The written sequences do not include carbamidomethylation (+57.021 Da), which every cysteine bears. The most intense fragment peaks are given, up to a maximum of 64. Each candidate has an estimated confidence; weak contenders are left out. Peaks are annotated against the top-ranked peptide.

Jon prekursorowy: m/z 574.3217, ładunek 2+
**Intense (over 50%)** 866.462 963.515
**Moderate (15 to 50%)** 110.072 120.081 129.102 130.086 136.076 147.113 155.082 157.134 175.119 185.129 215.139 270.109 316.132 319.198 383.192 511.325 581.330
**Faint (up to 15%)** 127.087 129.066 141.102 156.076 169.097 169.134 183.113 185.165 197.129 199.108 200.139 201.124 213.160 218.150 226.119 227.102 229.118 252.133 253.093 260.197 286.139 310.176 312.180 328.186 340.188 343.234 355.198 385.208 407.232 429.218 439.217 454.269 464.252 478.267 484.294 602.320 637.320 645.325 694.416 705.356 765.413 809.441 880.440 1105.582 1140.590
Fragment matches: 127.087: internal PG-CO; 129.102: y1-H2O+; 130.086: y1-NH3+; 136.076: imm. Y; 141.102: internal AP-CO; 147.113: y1+; 155.082: internal PG; 157.134: a2+; 169.097: internal AP; 185.129: b2+; 185.165: internal LV-CO; 200.139: y2-H2O+; 201.124: y2-NH3+; 213.160: internal LV; 218.150: y2+; 226.119: internal APG; 229.118: internal DL; 270.109: internal PGD; 286.139: internal GDL; 319.198: y3+; 328.186: internal DLV; 383.192: internal PGDL; 385.208: internal GDLV; 464.252: y4-H2O+; 581.330: y5+; 645.325: internal PGDLVY; 694.416: y6+; 809.441: y7+; 866.462: y8+; 963.515: y9+
Possible identities: {"IAPGDLVYTAK": "confident"}
Theoretical neutral mass: 1146.6285 Da
Precursor mass error: +0.3 ppm
Bonds covered: 8 of 10
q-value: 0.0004
Precursor neutral mass: 1146.629 Da
Residues whose order the peaks leave open: I1-A2, V7-Y8

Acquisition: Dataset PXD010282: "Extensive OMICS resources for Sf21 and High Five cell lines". The study covers Spodoptera frugiperda and Trichoplusia ni. Recorded for this sample: strain: Sf21; material: cells; extract: tryptic peptides, high pH reversed-phase prefractionated; method: MaxQuant Andromeda peak list, HCD FTMS. Digestion protease: trypsin. The peak lists were processed by MaxQuant, which moves fragments of known charge to their 1+ m/z.